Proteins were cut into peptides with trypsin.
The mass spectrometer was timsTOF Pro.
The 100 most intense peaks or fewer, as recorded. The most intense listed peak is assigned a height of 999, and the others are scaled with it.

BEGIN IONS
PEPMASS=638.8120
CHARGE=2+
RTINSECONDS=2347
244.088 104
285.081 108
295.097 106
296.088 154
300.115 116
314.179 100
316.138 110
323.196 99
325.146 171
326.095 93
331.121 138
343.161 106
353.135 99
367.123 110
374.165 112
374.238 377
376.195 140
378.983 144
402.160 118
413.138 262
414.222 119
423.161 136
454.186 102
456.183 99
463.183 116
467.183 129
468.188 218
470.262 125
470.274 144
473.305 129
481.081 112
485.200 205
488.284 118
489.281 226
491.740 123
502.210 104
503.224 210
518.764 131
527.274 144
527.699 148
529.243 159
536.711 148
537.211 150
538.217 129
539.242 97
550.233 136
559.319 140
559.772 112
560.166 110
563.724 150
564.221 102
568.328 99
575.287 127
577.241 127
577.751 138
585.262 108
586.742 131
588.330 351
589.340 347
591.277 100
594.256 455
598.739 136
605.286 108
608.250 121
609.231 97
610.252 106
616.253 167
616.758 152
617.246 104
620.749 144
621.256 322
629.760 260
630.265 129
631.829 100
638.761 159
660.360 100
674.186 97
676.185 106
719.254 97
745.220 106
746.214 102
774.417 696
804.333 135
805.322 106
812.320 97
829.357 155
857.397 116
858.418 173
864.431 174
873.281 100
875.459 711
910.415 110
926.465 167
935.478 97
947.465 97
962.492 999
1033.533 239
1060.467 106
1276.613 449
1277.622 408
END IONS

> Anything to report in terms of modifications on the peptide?
No reportable modification.

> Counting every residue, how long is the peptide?
Residues: 12.

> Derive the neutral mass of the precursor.
Taking the proton mass 1.00728 off the m/z and then multiplying by 2 gives 1275.609 Da.

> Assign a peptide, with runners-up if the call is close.
AGDASTWDVVQK [99%]

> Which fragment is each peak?
244.09: b3; 331.12: internal GDAS; 374.17: a5; 374.24: y3; 402.16: b5; 473.31: y4; 485.20: b6-H2O; 588.33: y5; 774.42: y6; 875.46: y7; 962.49: y8; 1033.53: y9; 1276.61: parent; 1277.62: parent isotope